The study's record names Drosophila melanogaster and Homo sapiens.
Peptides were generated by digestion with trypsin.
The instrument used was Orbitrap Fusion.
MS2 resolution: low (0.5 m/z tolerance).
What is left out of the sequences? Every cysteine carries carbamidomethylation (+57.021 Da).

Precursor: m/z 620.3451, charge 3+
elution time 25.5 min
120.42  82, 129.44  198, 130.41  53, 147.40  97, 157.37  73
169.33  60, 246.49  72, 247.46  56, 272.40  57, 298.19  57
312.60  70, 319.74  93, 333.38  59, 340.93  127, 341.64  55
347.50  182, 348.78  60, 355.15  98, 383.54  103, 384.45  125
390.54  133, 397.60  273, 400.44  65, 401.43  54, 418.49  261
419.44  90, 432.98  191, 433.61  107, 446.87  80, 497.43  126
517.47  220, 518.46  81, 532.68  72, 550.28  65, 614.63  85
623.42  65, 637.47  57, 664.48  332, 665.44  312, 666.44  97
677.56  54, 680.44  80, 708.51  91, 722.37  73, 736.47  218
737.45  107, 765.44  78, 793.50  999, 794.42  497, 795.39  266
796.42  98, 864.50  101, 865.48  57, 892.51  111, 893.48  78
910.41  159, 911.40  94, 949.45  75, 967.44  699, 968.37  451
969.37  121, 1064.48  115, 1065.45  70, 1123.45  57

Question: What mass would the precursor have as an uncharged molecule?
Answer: 1858.013 Da, obtained as 3 × (m/z − 1.00728).

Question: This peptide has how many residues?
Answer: A total of 18 residues.

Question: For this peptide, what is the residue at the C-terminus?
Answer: It is lysine (K).

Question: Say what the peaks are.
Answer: 347.50 -> y3, 384.45 -> b3, 397.60 -> b8++, 418.49 -> y4, 419.44 -> y4 isotope, 446.87 -> b9++, 497.43 -> b4, 517.47 -> y5, 518.46 -> y5 isotope, 532.68 -> b11++, 614.63 -> p-H2O+++, 637.47 -> a6, 664.48 -> y6, 708.51 -> a7, 736.47 -> b7, 737.45 -> b7 isotope, 793.50 -> b8, 794.42 -> b8 isotope, 892.51 -> b9 or y8-H2O, 910.41 -> y8, 911.40 -> y8 isotope, 967.44 -> y9, 968.37 -> y9 isotope, 1064.48 -> b11, 1065.45 -> b11 isotope, 1123.45 -> y11

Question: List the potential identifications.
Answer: LNRLPAAGVGDMFVATVK
Reliability: 99%
Also possible: none in contention